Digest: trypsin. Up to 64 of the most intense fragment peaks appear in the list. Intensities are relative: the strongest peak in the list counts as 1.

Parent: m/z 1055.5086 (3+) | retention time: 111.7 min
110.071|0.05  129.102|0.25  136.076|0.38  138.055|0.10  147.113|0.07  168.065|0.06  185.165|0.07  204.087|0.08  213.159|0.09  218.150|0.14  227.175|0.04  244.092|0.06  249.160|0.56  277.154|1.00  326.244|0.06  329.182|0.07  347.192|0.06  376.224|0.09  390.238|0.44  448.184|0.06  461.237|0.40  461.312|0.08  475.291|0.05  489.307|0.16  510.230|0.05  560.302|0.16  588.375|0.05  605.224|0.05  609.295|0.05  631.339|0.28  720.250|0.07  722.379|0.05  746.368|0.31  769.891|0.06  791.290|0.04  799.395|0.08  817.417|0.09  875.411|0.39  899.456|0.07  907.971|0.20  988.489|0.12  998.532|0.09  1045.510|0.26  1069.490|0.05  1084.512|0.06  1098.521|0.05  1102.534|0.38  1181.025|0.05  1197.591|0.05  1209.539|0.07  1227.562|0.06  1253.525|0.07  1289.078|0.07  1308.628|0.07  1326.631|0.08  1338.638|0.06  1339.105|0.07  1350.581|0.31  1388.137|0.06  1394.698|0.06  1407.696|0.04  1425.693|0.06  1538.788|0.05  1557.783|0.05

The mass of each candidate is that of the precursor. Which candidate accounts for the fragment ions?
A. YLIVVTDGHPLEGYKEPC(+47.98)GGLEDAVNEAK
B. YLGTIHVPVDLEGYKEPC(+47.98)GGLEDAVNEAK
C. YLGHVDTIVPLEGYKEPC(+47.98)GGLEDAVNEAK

A, that is, YLIVVTDGHPLEGYKEPC(+47.98)GGLEDAVNEAK. Matched b and y ions per candidate: 23 for A, 16 for B and 18 for C.

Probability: 90%
Peak annotations: 277.154 -> b2 | 249.160 -> a2 | 390.238 -> b3 | 461.237 -> y4 | 875.411 -> y8 | 136.076 -> immonium Y | 1102.534 -> y11 | 1350.581 -> y13 | 746.368 -> y7 | 631.339 -> y6 | 1045.510 -> y10 | 129.102 -> y1-H2O | 907.971 -> b16^2 | 489.307 -> b4 | 560.302 -> y5 | 218.150 -> y2 | 988.489 -> y9 | 213.159 -> internal IV | 998.532 -> b9 | 461.312 -> a4 | 185.165 -> internal IV-CO | 147.113 -> y1 | 899.456 -> b16-NH3^2 | 329.182 -> y3-H2O | 1253.525 -> y12 | 1289.078 -> y24^2 | 1388.137 -> y26^2 | 347.192 -> y3 | 1084.512 -> y11-H2O | 244.092 -> internal NE | 326.244 -> internal LIV | 1557.783 -> b14 | 588.375 -> b5 | 110.071 -> immonium H | 605.224 -> internal PC(+47.98)GGLE | 1181.025 -> y22^2 | 227.175 -> internal LI